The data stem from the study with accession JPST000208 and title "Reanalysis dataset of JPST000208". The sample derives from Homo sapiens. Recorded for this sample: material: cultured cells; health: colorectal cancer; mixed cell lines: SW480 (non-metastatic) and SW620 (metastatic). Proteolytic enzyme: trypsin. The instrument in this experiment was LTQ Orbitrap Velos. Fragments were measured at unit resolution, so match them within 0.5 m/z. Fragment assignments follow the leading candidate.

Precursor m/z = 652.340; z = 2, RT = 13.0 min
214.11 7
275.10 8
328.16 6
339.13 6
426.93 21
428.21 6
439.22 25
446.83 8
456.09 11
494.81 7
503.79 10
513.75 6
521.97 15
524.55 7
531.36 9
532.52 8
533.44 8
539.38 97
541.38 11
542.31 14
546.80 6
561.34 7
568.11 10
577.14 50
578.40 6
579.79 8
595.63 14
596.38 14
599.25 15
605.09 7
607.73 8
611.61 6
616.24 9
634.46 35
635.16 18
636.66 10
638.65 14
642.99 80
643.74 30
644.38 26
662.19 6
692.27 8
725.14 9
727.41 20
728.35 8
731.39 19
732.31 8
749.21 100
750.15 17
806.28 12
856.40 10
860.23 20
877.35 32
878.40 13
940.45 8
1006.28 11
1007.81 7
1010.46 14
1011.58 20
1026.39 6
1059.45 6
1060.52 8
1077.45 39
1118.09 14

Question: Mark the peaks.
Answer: {"y5": 577.14, "y6": 692.27, "y7": 749.21, "y8": 877.35, "y8++": 439.22, "y9": 1006.28, "y9++": 503.79, "y10": 1077.45, "y10++": 539.38, "y11++": 595.63, "b7": 727.41, "y4-H2O": 428.21, "y10-H2O": 1059.45, "y10-NH3": 1060.52, "prec-H2O++": 642.99, "b7 13C": 728.35, "y7 13C": 750.15, "y8 13C": 878.40}

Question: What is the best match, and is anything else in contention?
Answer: LLAEKGDMNNAK
P(correct): 0.99

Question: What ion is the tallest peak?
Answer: At m/z 749.21 the ion is y7, which denotes the last 7 residues (GDMNNAK), charge 1+.